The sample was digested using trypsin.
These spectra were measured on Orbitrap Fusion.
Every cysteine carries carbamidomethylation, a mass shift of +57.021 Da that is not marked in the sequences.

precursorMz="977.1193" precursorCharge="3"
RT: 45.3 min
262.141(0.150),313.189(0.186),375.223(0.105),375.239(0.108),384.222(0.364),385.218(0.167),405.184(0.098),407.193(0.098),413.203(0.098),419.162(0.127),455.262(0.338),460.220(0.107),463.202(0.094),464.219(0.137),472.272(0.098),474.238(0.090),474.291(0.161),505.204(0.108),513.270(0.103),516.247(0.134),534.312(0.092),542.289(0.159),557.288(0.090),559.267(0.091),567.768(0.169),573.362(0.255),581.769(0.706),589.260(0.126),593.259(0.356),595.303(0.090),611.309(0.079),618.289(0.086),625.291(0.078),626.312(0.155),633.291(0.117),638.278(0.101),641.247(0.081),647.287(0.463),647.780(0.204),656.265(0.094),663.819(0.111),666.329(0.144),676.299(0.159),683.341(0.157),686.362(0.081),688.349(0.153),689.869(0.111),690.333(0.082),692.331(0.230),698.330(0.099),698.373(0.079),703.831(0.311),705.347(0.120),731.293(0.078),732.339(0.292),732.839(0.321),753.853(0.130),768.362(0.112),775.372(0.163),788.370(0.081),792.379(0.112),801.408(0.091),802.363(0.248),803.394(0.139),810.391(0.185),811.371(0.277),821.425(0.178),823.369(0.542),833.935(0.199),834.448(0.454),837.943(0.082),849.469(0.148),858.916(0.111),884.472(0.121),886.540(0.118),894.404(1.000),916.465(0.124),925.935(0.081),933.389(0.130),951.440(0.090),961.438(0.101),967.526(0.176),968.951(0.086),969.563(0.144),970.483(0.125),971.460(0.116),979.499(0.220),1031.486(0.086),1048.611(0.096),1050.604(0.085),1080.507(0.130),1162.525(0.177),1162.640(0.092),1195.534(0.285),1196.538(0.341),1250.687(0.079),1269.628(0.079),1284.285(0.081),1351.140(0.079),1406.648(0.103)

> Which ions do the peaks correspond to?
407.19 [y3 +EMK]; 464.22 [y4 +G]; 593.26 [y5 +E]; 692.33 [y6 +V]; 823.37 [y7 +M]; 894.40 [y8 +A]; 1080.51 [y10 +SV]; 1195.53 [y11 +D]; 698.33 [y13^2 +SL]; 688.35 [b6]; 916.47 [b8 +DI]; 1031.49 [b9 +D]; 516.25 [b9^2]; 1162.53 [b10 +M]; 581.77 [b10^2]; 647.29 [b11^2 +M]; 1406.65 [b12 +I]; 703.83 [b12^2]; 732.34 [b13^2 +G]; 811.37 [b15^2 +AS]; 968.95 [b18^2 +LDS]; 589.26 [y11-H2O^2]; 753.85 [y15-NH3^2]; 810.39 [y16-NH3^2]; 638.28 [b11-H2O^2]; 802.36 [b15-H2O^2]; 858.92 [b16-H2O^2]; 971.46 [precursor-NH3^3]; 732.84 [b13^2 iso1]; 1196.54 [y11 iso1]

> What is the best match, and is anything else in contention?
TELEKSDIDMMIGASLDSVAMVEGEMK [99%]
Probably co-isolated: AAVAAASYSNYQAIVVLDK [z=2] - 262.14 [y2]; 313.19 [b4]; 375.22 [y3]; 384.22 [b5]; 455.26 [b6]; 474.29 [y4]; 542.29 [b7]; 573.36 [y5]; 1162.64 [y10]